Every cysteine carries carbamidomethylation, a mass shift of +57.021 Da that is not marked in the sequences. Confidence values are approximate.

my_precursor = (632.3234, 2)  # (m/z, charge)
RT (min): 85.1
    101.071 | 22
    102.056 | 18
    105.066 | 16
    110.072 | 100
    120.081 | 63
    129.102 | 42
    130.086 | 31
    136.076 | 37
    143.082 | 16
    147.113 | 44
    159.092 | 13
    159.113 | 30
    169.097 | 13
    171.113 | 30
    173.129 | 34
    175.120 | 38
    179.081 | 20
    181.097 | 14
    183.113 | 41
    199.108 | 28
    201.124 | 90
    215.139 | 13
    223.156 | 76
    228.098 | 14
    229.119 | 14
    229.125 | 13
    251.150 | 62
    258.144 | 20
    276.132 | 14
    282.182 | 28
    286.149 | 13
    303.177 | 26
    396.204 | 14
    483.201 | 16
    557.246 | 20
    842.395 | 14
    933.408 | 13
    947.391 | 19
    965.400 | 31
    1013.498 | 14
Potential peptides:
1. HLYELADFQK: 0.90
Precursor mass error: +2.1 ppm | Share of listed intensity explained: 48% | Cleavages seen: 3 of 9 | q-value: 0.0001 | Protein: Lipid scramblase CLPTM1L (CELE_T13H5.8, Q95QB1) | Location: 229-238 | Protein's organism: Caenorhabditis elegans | Precursor neutral mass: 1262.632 Da | Residues whose order the peaks leave open: H1-L2, Y3-D7, F8-Q9
Annotation:
* 101.071 = imm(Q)
* 102.056 = imm(E)
* 110.072 = imm(H)
* 120.081 = imm(F)
* 129.102 = y(1)-H2O+
* 130.086 = y(1)-NH3+
* 136.076 = imm(Y)
* 147.113 = y(1)+
* 223.156 = a(2)+
* 251.150 = b(2)+
* 258.144 = y(2)-NH3+
* 276.132 = int FQ
* 396.204 = b(3)-H2O+
* 842.395 = b(7)+
* 1013.498 = y(8)+

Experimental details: Species listed for the study: Caenorhabditis elegans and Homo sapiens. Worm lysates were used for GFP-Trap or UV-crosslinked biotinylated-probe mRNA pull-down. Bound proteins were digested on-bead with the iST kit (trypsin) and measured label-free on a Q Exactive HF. Proteolytic enzyme: trypsin. Measured on Q Exactive HF (HCD).